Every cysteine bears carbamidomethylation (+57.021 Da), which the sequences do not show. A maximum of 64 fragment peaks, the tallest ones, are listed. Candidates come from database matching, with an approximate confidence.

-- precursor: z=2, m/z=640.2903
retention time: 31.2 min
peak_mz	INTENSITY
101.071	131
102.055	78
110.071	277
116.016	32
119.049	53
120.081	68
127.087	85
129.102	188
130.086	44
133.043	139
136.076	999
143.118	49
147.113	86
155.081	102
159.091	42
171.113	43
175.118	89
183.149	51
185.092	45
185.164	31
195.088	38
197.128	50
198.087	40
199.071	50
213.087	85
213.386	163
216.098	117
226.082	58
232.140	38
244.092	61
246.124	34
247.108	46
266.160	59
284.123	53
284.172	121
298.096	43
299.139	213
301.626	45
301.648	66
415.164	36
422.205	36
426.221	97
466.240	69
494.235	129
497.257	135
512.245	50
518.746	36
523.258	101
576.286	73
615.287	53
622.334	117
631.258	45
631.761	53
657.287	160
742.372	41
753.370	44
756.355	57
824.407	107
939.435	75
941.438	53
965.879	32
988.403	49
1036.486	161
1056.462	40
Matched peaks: y1+ +R = 175.118, y2+ +G = 232.140, y5+ +SGF = 523.258, y6+ +V = 622.334, y7+ +M = 753.370, y8+ +A = 824.407, y9+ +D = 939.435, y10+ +P = 1036.486, y10++ = 518.746, b2+ +NE = 244.092, b2-H2O+ = 226.082, a2+ = 216.098, Imm-E = 102.055, Imm-F = 120.081
Best match: NEPDAMVSGFGR, 99%
Molecular formula: C53H82N16O19S | Explained intensity: 20% | Cleavages seen: 8 of 11 | Protein: coagulation factor Xa (f10.L, Q6PAG2) | Location: 346-357 | Taxon: Xenopus laevis | Measured neutral mass: 1278.566 Da | Order not shown by the fragments: N1-E2, S8-F10

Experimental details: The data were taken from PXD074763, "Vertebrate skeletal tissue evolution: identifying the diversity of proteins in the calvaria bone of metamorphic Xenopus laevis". The sample was sourced from Xenopus laevis. The sample: material: calvaria bone (frontoparietal); time: stage NF60 (metamorphic tadpole). Proteins were cut into peptides with trypsin. For these measurements the instrument was Q Exactive HF-X and fragmentation was done by HCD.